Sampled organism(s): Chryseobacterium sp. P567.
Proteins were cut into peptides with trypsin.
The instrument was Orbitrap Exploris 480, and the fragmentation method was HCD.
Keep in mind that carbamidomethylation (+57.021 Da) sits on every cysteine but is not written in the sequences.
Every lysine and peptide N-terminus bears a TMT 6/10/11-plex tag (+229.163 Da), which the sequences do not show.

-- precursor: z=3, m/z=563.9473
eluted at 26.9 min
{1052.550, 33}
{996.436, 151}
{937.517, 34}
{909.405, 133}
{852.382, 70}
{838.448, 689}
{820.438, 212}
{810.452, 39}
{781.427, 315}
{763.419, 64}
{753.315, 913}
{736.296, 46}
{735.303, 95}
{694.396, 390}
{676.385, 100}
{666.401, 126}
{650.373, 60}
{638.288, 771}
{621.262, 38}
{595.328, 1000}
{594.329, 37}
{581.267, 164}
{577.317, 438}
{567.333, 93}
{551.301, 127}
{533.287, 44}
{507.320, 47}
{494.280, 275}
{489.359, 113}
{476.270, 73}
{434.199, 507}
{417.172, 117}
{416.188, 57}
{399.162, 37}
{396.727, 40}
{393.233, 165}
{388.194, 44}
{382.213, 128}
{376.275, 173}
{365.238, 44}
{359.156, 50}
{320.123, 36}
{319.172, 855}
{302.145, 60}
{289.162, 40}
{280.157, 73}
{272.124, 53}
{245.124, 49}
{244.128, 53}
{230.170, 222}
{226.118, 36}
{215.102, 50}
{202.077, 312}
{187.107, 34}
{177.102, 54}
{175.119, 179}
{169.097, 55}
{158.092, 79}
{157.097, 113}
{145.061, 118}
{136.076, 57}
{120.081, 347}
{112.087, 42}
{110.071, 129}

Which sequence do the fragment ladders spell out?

Since the precursor at m/z 563.9473 has charge 3+, its neutral mass is 1688.820 Da.

y ladder from the C-terminus, baseline water + proton = 19.018:
y1 175.119: +156.101 = R
y3 319.172: +144.053 = a gap, perhaps G + S
y4 434.199: +115.027 = D
y5 581.267: +147.068 = F
y6 638.288: +57.021 = G
y7 753.315: +115.027 = D
y8 852.382: +99.067 = V
y9 909.405: +57.023 = G
y10 996.436: +87.031 = S
Mass difference, last y ion to MH+: 693.39 = a gap of unknown composition

Here is the b series, read from the N-terminus and starting from a proton (1.007):
b1 393.233: +392.226 = Y with the terminal +229.16
b2 494.280: +101.047 = T
b3 595.328: +101.048 = T
b4 694.396: +99.068 = V
b5 781.427: +87.031 = S
b6 838.448: +57.021 = G
b7 937.517: +99.069 = V
b8 1052.550: +115.033 = D

Putting the steps together: YTTVSGVDGFD(144.053 Da)R. This is not a full sequence.

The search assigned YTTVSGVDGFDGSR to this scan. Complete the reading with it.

The gap of 144.053 is GS, calculated 144.053.
The peptide's calculated mass is 1688.821 Da.

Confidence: 99%
Fragment matches:
y(1)	175.119
y(3)	319.172
y(4)	434.199
y(5)	581.267
y(6)	638.288
y(7)	753.315
y(8)	852.382
y(9)	909.405
y(10)	996.436
b(1)	393.233
b(2)	494.280
b(3)	595.328
b(4)	694.396
b(5)	781.427
b(6)	838.448
b(7)	937.517
b(8)	1052.550
y(1)-NH3	158.092
y(2)-NH3	245.124
y(3)-NH3	302.145
y(4)-H2O	416.188
y(4)-NH3	417.172
y(6)-NH3	621.262
y(7)-H2O	735.303
b(2)-H2O	476.270
b(3)-H2O	577.317
b(4)-H2O	676.385
b(5)-H2O	763.419
b(6)-H2O	820.438
a(1)	365.238
a(3)	567.333
a(4)	666.401
a(6)	810.452
int. SG	145.061
int. GV	157.097
int. VS-H2O	169.097
int. VS	187.107
int. VD	215.102
int. VSG-H2O	226.118
int. VSG	244.128
int. GVD	272.124
int. DGF	320.123
int. SGVD	359.156
R-NH3 immonium	112.087
F immonium	120.081
Y immonium	136.076
cleaved tag	230.170